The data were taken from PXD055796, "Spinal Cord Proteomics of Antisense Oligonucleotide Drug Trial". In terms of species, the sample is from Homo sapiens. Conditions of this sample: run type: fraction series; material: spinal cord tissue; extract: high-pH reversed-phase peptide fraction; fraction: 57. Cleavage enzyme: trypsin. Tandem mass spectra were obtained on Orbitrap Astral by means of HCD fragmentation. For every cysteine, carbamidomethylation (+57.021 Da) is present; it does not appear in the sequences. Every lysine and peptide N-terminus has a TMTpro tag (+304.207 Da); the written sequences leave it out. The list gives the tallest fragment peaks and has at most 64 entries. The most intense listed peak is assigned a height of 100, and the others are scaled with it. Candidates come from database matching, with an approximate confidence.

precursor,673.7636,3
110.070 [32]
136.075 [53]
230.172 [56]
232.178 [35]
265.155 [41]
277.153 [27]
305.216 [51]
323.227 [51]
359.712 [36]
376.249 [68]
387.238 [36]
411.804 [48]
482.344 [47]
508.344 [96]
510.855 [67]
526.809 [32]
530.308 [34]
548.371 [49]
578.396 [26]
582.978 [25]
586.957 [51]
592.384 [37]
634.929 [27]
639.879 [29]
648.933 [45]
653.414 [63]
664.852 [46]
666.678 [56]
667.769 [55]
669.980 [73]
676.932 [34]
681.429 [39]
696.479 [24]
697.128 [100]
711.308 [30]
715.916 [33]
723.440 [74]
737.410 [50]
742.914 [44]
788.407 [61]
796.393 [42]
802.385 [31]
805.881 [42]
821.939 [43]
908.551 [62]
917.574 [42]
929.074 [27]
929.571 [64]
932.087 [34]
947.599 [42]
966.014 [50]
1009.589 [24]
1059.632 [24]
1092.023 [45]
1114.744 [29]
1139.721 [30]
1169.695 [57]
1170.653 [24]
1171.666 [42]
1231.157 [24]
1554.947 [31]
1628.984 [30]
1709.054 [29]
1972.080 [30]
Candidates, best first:
* KILGYINTGK: 98%
Bonds covered: 6 of 9
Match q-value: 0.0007
Protein: Aldehyde dehydrogenase, mitochondrial (ALDH2, P05091)
Location: 369-378
Protein's organism: Homo sapiens
Residues the ladder does not order: K1-I2, N7-T8, G9-K10
Fragment ions:
508.344 → y2
723.440 → y4
1169.695 → y8
482.344 → b3 2+
510.855 → b4 2+
592.384 → b5 2+
648.933 → b6 2+
667.769 → parent-H2O 3+
136.075 → immonium Y
305.216 → cleaved tag